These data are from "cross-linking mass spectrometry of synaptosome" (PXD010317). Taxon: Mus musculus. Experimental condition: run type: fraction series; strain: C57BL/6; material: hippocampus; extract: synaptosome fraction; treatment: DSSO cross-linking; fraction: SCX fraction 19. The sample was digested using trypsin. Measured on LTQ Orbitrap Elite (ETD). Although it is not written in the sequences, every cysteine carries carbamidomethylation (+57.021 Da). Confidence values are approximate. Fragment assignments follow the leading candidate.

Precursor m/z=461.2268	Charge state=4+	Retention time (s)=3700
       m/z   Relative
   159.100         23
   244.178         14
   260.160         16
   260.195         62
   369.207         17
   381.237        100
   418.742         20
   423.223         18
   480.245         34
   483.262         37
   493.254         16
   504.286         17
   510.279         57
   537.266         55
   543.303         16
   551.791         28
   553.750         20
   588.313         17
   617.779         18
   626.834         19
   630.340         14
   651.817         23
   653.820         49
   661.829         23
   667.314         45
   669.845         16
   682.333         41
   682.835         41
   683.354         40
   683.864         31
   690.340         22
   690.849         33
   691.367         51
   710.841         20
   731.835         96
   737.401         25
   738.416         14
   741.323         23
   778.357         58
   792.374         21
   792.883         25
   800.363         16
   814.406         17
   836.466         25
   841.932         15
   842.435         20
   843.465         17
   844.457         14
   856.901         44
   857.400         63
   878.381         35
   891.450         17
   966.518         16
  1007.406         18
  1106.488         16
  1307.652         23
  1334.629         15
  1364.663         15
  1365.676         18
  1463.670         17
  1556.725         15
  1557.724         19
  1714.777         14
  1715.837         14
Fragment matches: y2 +IK at 260.195; z2 +IK at 244.178; z3 +H at 381.237; z4 +E at 510.279; z6 +QV at 737.401; z6²⁺ at 369.207; z7 +V at 836.466; z7²⁺ at 418.742; z8²⁺ +E at 483.262; z9²⁺ +H at 551.791; z11²⁺ +M[Oxidation]G at 653.820; z12²⁺ +G at 682.333; z13²⁺ +G at 710.841; z14²⁺ +Y at 792.374; c2 +LE at 260.160; c3 +Y at 423.223; c4 +G at 480.245; c5 +G at 537.266; c7 +M[Oxidation]G at 741.323; c8 +H at 878.381; c10 +EV at 1106.488; c10²⁺ at 553.750; c11²⁺ +Q at 617.779; c12²⁺ +V at 667.314; c13²⁺ +E at 731.835; c14²⁺ +H at 800.363; c15²⁺ +I at 856.901; z6+H at 738.416; z8+H at 966.518; z12+H at 1364.663; z12²⁺ iso1 at 682.835; z14²⁺ iso1 at 792.883; c15²⁺ iso1 at 857.400; z12+H iso1 at 1365.676
Proposed sequence: LEYGGM[Oxidation]GHEVQVEHIK (almost certain)
Theoretical neutral mass: 1840.8778 Da; Precursor error: +0.2 ppm; Share of listed intensity explained: 64%; Bonds covered: 13 of 15; Protein match: Carboxymethylenebutenolidase homolog (Cmbl, Q8R1G2); Taxon: Mus musculus; Neutral mass: 1840.878 Da; Order not fixed by the main ion series: L1-E2, M6-G7